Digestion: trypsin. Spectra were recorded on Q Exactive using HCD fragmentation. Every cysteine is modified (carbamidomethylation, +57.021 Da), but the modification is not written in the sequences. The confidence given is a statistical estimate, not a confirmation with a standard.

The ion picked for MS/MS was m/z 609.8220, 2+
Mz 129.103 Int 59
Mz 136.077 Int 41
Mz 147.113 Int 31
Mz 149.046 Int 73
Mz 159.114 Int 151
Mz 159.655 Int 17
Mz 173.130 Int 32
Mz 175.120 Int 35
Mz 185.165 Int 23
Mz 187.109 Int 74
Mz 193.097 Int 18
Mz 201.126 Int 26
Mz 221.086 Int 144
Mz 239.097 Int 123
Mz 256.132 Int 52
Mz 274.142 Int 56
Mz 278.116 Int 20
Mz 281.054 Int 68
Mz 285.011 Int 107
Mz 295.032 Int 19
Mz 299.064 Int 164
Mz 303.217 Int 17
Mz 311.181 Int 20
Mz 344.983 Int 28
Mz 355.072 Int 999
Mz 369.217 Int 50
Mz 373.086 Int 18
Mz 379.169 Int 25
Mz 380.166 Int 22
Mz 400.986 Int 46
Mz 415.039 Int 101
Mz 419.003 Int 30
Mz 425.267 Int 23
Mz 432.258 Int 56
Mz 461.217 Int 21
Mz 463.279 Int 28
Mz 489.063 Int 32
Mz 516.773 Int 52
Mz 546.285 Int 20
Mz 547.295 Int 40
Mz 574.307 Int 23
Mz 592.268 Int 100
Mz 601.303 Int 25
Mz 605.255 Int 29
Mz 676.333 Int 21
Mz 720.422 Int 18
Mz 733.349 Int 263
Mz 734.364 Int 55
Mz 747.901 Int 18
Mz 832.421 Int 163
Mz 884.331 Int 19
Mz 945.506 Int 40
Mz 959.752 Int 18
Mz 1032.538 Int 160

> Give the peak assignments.
y1 +K (147.113); y2 +R (303.217); y3 +E (432.258); y4 +D (547.295); y5 +E (676.333); y6 +G (733.349); y7 +V (832.421); y8 +L (945.506); y9 +S (1032.538); y9^2 (516.773); b2 +SV (187.109); b3 +S (274.142); y1-18 (129.103); b3-18 (256.132); b4-18 (369.217); a2 (159.114); prec-17^2 (601.303)

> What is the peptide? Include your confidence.
SVSLVGEDERK
Confidence: very high

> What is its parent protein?
Probable ATP-dependent RNA helicase DDX27 (DDX27, Q96GQ7), residues 532 to 542.

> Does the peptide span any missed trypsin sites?
missed=1; after R10.

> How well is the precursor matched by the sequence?
Since the calculated m/z is 609.8199, the error works out to +3.5 ppm.